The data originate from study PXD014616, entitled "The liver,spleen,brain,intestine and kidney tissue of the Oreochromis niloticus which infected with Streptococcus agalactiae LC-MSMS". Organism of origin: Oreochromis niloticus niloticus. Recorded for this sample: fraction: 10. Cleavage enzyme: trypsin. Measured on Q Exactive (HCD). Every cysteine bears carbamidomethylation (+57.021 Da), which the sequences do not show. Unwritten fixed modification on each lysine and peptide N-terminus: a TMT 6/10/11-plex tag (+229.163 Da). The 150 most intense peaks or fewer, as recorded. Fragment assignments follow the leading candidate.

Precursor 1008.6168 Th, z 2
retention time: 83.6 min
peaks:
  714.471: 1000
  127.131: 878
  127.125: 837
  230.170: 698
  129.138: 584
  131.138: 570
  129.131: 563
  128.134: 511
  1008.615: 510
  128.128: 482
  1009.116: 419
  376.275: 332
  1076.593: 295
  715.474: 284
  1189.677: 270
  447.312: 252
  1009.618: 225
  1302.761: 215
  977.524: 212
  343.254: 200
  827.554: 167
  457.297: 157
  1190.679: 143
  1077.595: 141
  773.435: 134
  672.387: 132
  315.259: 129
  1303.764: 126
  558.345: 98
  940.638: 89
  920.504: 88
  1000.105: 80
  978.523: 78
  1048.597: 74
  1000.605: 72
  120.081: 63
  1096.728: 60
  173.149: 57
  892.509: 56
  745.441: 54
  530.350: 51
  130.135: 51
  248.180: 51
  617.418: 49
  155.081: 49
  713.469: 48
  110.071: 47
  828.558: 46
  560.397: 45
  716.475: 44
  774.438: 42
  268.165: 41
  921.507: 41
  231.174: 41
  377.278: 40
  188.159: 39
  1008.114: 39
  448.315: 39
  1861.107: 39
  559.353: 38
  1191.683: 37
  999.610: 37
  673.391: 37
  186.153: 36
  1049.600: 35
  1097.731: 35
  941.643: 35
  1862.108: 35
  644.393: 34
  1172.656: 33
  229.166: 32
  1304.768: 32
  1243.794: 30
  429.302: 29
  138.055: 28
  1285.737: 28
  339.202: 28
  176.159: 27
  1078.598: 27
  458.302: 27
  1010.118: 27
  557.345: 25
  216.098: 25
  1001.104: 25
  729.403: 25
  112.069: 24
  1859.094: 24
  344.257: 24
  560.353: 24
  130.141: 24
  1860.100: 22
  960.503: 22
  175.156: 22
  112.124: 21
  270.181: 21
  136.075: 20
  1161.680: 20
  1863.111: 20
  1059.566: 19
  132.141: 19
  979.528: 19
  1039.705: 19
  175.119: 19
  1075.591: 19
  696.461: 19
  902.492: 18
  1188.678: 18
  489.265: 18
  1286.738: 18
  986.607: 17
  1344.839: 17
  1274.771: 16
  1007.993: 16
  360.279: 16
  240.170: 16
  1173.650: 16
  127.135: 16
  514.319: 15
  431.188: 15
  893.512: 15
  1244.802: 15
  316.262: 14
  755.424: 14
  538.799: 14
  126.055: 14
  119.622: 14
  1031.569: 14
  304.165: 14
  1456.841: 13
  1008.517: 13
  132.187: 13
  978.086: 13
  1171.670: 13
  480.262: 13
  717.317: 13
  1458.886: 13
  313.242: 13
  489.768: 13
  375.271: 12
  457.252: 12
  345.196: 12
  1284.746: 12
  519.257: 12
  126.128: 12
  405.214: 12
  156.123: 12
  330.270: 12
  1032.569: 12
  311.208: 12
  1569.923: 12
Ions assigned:
mz,ion
120.08,imm F
126.13,reporter ion
127.13,reporter ion
127.13,reporter ion
127.14,reporter ion
128.13,reporter ion
128.13,reporter ion
129.13,reporter ion
129.14,reporter ion
130.14,reporter ion
130.14,reporter ion
131.14,reporter ion
132.14,reporter ion iso1
155.08,int PG
216.10,int NT
230.17,whole tag
231.17,whole tag iso1
268.17,int IPG
270.18,int GVI
304.17,int FGV
315.26,a1
316.26,a1 iso1
339.20,int PGIA
343.25,b1
344.26,b1 iso1
376.28,y1
377.28,y1 iso1
405.21,int TFGV
429.30,a2
431.19,int NTNT
447.31,y2
448.32,y2 iso1
457.30,b2
458.30,b2 iso1
530.35,a3
558.35,b3
559.35,b3 iso1
560.35,b3 iso2
560.40,y3
617.42,y4
644.39,a4
672.39,b4
673.39,b4 iso1
714.47,y5
715.47,y5 iso1
716.48,y5 iso2
745.44,a5
755.42,b5-18
773.44,b5
774.44,b5 iso1
827.55,y6
828.56,y6 iso1
892.51,a6
893.51,a6 iso1
902.49,b6-18
920.50,b6
921.51,b6 iso1
940.64,y7
941.64,y7 iso1
960.50,b7-17
977.52,b7
978.52,b7 iso1
979.53,b7 iso2
999.61,parent-18^2
1000.11,parent-17^2
1000.61,parent-17^2 iso1
1001.10,parent-17^2 iso2
1008.62,parent^2
1009.12,parent^2 iso1
1009.62,parent^2 iso2
1010.12,parent^2 iso3
1039.71,y8
1048.60,a8
1049.60,a8 iso1
1059.57,b8-17
1076.59,b8
1077.60,b8 iso1
1078.60,b8 iso2
1096.73,y9
1097.73,y9 iso1
1161.68,a9
1171.67,b9-18
1172.66,b9-17
1173.65,b9-17 iso1
1189.68,b9
1190.68,b9 iso1
1191.68,b9 iso2
1243.79,y10
1244.80,y10 iso1
1274.77,a10
1284.75,b10-18
1285.74,b10-17
1286.74,b10-17 iso1
1302.76,b10
1303.76,b10 iso1
1304.77,b10 iso2
1344.84,y11
1456.84,b12
1458.89,y12
1569.92,b13
Peptide: LNTNTFGVIIPGIAK (confidence 0.99)
Chemical formula: C88[13C]8H160N20[15N]2O24
Share of listed intensity explained: 92%
Cleavages seen: 14 of 14
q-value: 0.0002
Protein's organism: Oreochromis niloticus
Precursor neutral mass: 2015.219 Da
Order not shown by the fragments: none